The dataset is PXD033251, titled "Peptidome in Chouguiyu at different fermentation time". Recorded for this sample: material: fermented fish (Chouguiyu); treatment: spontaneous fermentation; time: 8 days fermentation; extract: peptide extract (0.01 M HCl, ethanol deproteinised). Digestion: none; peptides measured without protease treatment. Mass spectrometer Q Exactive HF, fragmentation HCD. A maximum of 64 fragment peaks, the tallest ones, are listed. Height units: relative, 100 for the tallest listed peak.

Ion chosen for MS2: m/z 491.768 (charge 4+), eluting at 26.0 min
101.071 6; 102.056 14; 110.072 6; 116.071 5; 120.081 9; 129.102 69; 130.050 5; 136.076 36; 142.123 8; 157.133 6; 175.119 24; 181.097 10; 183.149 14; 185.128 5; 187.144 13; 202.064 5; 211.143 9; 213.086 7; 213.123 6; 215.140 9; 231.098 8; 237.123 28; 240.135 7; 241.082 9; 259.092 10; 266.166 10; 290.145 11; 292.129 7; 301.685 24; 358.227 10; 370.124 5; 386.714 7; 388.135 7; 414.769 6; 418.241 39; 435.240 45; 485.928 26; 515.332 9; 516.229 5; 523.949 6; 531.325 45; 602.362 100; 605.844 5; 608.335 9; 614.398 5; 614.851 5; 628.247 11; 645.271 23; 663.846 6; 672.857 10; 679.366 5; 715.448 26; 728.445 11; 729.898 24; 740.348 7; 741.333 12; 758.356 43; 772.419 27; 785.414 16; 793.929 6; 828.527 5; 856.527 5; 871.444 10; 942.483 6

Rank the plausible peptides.
LTYQTEEDKKNVVRLQ
Conf.: 99%

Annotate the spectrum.
101.071 → Q immonium
102.056 → E immonium
130.050 → y1-NH3
136.076 → Y immonium
187.144 → a2
215.140 → b2
515.332 → y4
605.844 → y10-H2O^2
614.398 → y5
614.851 → y10^2
679.366 → y11^2
728.445 → y6
729.898 → y12^2
785.414 → y13-NH3^2
793.929 → y13^2
856.527 → y7

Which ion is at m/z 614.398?
The signal at m/z 614.398 corresponds to y5, namely the last 5 residues (VVRLQ), charge 1+.